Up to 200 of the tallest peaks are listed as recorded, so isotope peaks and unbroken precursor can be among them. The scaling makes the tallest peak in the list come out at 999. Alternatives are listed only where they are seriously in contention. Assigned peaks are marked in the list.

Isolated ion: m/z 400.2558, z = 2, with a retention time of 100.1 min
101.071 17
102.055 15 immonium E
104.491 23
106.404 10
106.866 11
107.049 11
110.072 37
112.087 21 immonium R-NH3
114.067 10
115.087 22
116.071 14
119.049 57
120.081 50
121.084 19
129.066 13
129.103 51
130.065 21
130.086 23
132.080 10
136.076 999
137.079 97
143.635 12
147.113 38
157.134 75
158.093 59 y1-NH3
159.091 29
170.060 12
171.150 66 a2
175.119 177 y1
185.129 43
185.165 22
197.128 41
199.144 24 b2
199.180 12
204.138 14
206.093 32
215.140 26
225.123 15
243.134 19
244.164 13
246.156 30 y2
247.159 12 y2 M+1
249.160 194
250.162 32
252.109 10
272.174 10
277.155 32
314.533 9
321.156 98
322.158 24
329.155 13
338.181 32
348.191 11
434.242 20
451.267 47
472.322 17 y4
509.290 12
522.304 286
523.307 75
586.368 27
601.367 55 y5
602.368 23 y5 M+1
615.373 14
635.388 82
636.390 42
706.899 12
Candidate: VVELLAR
Reliability: favoured
Competing matches: VVELALR [outside chance]
Observed mass: 798.497 Da

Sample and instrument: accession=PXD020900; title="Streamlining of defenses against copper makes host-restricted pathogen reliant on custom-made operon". The biological source of the sample is Bordetella bronchiseptica. French press lysis; ultracentrifugation into soluble and insoluble fractions; short SDS-PAGE stacking, one gel slice per sample, in-gel trypsin digestion; nanoLC C18 500 mm, 170 min gradient; Q Exactive HCD top-15 DDA. Conditions of this sample: material: cells; medium: Stainer-Scholte medium. The proteins underwent trypsin digestion. Acquisition instrument: Q Exactive.